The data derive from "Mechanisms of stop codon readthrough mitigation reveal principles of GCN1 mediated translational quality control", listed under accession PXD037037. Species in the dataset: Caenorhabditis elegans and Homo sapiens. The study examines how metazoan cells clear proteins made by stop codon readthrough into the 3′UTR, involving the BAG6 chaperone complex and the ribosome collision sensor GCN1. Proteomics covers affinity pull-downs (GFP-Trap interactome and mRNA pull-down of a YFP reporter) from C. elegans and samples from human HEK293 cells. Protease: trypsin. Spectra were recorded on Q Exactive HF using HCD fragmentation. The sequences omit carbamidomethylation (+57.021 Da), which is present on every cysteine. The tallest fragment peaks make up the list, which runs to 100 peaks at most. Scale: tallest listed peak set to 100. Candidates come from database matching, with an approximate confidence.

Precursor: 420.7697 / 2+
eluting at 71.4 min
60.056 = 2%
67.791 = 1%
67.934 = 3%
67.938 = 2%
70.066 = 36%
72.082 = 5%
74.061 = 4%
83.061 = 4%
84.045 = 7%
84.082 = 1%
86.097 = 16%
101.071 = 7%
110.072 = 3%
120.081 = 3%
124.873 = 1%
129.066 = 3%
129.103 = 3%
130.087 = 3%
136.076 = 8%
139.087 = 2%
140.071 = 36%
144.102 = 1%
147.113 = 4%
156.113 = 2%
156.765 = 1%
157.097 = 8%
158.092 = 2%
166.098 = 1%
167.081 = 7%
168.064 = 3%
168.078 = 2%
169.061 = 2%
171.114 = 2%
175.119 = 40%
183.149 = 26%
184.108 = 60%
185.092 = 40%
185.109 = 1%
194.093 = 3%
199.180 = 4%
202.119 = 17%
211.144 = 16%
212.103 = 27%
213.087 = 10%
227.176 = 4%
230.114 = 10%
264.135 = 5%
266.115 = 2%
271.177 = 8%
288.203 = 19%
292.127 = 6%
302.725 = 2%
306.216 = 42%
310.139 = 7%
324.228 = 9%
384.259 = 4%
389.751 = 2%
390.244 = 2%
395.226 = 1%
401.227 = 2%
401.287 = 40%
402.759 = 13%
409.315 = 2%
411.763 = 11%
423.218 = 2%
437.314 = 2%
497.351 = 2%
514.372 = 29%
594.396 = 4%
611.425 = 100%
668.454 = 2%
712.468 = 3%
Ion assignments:
mz,ion
175.12,y1
288.20,y2
401.29,y3
514.37,y4
611.43,y5
306.22,y5^2
712.47,y6
230.11,b2
158.09,y1-NH3
271.18,y2-NH3
384.26,y3-NH3
594.40,y5-NH3
212.10,b2-H2O
213.09,b2-NH3
310.14,b3-NH3
101.07,a1
202.12,a2
411.76,p-H2O^2
183.15,internal-PL-CO
199.18,internal-LL-CO
211.14,internal-PL
227.18,internal-LL
324.23,internal-PLL
437.31,internal-PLLI
70.07,P immonium
74.06,T immonium
84.05,Q-NH3 immonium
86.10,L/I immonium
Proposed peptide: QTPLLIR
Posterior probability: 0.99
Modified residues: none
Elemental formula: C38H69N11O10
Calculated mass: 839.5229 Da
Mass error: +2.3 ppm
Neutral mass: 839.525 Da
Residues whose order the peaks leave open: none